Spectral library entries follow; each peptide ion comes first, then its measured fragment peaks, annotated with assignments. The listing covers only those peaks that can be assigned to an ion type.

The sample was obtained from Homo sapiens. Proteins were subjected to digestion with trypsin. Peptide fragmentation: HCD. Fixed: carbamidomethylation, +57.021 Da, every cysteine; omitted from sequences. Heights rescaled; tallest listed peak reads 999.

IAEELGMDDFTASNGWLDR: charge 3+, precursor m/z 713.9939
{157.1336, 131}(a2) {159.0914, 175}(immonium W) {175.1188, 394}(y1) {185.1285, 459}(b2) {290.1470, 192}(y2)
{314.1725, 98}(b3) {330.1292, 173}(int. AEE) {403.2285, 175}(y3) {443.2138, 449}(b4) {501.2456, 101}(y9-H2O 2+)
{556.3003, 112}(b5) {589.3068, 169}(y4) {646.3314, 790}(y5) {760.3735, 509}(y6) {830.3804, 147}(y7-NH3)
{847.4041, 999}(y7) {901.4241, 173}(y8-NH3) {918.4428, 765}(y8) {974.4042, 342}(b9) {1019.4844, 520}(y9)
{1121.4999, 110}(b10)
Confidence in the match: 99%

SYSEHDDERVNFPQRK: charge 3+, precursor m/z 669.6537
{110.0720, 142}(immonium H) {129.1028, 191}(y1-H2O) {130.0869, 116}(y1-NH3) {136.0762, 183}(immonium Y) {147.1134, 246}(y1)
{223.1086, 999}(a2) {251.1032, 245}(b2) {320.1262, 73}(b3-H2O) {338.1364, 64}(b3) {528.3268, 86}(y4)
{586.2867, 348}(y14 3+) {587.3320, 543}(y9 2+) {640.6409, 110}(y15 3+) {644.8474, 119}(y10 2+) {663.6465, 188}(precursor-H2O 3+)
{702.3569, 250}(y11 2+) {762.3675, 54}(y12-NH3 2+) {770.8878, 344}(y12 2+) {826.8958, 55}(y13-NH3 2+) {834.2950, 127}(b7)
{870.4180, 96}(y14-NH3 2+) {878.9253, 611}(y14 2+)
Confidence in the match: 99%